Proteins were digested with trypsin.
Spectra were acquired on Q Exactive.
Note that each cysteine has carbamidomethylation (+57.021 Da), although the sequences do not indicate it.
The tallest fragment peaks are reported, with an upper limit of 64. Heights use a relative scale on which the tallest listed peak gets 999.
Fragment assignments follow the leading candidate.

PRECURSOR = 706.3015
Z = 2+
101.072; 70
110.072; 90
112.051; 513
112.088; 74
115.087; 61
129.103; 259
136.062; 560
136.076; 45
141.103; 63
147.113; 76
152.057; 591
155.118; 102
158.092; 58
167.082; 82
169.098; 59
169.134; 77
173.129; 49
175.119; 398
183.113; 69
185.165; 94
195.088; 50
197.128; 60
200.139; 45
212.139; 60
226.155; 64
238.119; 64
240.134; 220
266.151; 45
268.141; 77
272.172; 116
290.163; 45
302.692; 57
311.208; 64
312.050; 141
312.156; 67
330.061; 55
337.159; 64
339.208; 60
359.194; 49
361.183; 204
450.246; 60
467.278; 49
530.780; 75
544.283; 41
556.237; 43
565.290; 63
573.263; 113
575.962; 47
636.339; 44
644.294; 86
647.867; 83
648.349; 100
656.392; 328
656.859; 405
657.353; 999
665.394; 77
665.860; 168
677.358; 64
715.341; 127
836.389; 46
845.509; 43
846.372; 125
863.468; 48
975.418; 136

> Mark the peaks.
175.12: y1 +R, 361.18: y3 +GE, 573.26: y5 +PD, 644.29: y6 +A, 715.34: y7 +A, 846.37: y8 +M, 975.42: y9 +E, 158.09: y1-NH3, 556.24: y5-NH3, 240.13: b3-H3PO4, 339.21: b4-H3PO4, 129.10: a2, 112.09: Imm-R-NH3

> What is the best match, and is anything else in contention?
VGT[Phospho]VEMAAPDGER - confident

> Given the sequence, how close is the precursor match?
The calculated m/z comes out at 706.2998, for an error of +2.4 ppm.